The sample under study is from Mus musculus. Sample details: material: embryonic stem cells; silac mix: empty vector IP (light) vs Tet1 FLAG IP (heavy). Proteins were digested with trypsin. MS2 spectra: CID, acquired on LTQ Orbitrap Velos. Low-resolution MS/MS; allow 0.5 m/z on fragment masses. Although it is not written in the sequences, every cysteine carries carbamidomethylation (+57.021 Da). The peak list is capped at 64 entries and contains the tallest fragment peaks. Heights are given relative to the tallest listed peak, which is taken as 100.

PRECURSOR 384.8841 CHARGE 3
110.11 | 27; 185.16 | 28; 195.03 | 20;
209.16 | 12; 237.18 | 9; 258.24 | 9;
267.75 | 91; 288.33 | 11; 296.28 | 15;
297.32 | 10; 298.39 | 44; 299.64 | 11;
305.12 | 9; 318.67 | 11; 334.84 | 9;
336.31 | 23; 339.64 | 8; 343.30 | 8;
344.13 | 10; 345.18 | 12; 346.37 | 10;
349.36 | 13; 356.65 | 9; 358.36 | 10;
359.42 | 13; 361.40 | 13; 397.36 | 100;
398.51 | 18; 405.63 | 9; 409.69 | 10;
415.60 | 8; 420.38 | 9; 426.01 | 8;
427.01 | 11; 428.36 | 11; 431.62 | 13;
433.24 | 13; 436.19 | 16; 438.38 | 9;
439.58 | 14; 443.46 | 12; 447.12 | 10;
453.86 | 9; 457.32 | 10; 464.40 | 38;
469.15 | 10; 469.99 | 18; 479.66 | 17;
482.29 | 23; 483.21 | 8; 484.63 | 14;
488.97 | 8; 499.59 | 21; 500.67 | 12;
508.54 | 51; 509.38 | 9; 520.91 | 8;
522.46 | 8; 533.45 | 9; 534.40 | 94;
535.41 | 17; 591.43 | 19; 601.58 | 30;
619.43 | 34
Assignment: HGSVTHHVLR[Label:13C(6)15N(4)]
Est. probability: 0.99
Mods: a heavy SILAC label on R10
Mass error: +10.2 ppm
Bonds covered: 6 of 9
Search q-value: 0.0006
Order not fixed by the main ion series: G2-T5
Peak assignments: 397.36 y_3 | 534.40 y_4 | 267.75 y_4^2 | 508.54 y_9^2 | 298.39 y_2 | 619.43 b_6 | 185.16 y_1 | 110.11 imm H | 482.29 b_5 | 336.31 y_5^2 | 398.51 y_3 iso1 | 535.41 y_4 iso1 | 428.36 b_8^2 | 483.21 b_5 iso1